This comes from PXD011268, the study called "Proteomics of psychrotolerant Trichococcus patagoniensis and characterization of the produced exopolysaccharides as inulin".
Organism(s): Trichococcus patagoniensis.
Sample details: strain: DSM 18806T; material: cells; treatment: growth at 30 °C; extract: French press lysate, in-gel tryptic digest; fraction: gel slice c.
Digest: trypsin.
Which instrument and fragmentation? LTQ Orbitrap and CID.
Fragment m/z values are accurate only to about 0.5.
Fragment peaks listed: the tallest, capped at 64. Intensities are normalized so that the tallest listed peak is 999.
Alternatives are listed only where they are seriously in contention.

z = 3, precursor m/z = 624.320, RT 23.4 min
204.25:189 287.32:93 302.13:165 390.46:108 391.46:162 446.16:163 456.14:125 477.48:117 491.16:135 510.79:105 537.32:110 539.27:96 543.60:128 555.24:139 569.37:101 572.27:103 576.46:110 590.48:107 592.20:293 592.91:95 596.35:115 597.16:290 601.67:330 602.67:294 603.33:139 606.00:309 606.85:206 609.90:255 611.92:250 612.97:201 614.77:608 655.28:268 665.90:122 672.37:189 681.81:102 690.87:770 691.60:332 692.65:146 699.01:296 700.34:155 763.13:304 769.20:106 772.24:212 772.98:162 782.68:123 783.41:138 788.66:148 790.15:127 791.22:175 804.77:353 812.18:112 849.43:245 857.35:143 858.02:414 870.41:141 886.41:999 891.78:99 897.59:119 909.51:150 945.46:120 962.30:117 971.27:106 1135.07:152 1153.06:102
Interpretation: VGGNYASSLLPGKEAHDR [very high]
Elemental formula: C80H127N25O27
From protein: Branched-chain-amino-acid aminotransferase (C8U37_1301, A0A2T5I8S7)
Position in protein: 194-211
Organism: Trichococcus patagoniensis
Precursor neutral mass: 1869.938 Da
Fragment matches:
| m/z | ion |
|---|---|
| 491.16 | b5 |
| 611.92 | y11++ |
| 655.28 | y12++ |
| 690.87 | y13++ |
| 849.43 | b9 |
| 858.02 | y16++ |
| 886.41 | y17++ |
| 909.51 | y8 |
| 962.30 | b10 |